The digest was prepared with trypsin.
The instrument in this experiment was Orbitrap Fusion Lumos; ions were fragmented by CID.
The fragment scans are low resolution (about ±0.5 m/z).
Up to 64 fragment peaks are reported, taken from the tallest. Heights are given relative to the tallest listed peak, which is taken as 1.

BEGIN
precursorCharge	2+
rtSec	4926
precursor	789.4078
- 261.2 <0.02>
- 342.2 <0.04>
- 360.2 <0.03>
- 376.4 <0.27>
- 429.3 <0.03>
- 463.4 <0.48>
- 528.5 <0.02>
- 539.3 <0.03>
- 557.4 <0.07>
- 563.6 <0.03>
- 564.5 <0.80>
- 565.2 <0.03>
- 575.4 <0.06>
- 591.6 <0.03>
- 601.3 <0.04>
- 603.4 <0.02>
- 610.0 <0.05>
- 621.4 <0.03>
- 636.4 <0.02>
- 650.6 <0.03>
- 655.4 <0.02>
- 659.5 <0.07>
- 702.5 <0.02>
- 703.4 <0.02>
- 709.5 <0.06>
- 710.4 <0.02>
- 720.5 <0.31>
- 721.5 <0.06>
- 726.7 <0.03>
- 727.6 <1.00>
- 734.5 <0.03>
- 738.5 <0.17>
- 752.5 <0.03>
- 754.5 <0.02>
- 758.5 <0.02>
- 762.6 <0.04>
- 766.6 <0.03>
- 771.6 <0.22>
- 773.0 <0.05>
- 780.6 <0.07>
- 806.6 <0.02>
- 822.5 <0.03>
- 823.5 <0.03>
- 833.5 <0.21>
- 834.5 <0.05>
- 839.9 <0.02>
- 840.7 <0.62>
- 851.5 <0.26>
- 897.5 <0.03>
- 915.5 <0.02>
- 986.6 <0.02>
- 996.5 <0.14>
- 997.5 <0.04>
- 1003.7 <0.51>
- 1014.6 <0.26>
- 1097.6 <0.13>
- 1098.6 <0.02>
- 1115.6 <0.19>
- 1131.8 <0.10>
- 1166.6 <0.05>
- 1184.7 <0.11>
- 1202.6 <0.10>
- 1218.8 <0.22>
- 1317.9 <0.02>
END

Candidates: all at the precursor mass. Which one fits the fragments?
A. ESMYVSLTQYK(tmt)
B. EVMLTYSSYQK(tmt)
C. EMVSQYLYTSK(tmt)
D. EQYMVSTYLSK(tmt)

C. Ion matches (b and y): 4 for A, 6 for B, 19 for C and 6 for D.

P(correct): 99%
Peak identities: y1 376.4 | y2 463.4 | y3 564.5 | y4 727.6 | y5 840.7 | y6 1003.7 | y7 1131.8 | y8 1218.8 | y8²⁺ 610.0 | y9 1317.9 | y9²⁺ 659.5 | b2 261.2 | b3 360.2 | b5 575.4 | b6 738.5 | b7 851.5 | b8 1014.6 | b9 1115.6 | b10 1202.6 | y4-H2O 709.5 | y5-H2O 822.5 | b3-H2O 342.2 | b4-H2O 429.3 | b5-H2O 557.4 | b6-H2O 720.5 | b7-H2O 833.5 | b8-H2O 996.5 | b9-H2O 1097.6 | b10-H2O 1184.7 | precursor-H2O²⁺ 780.6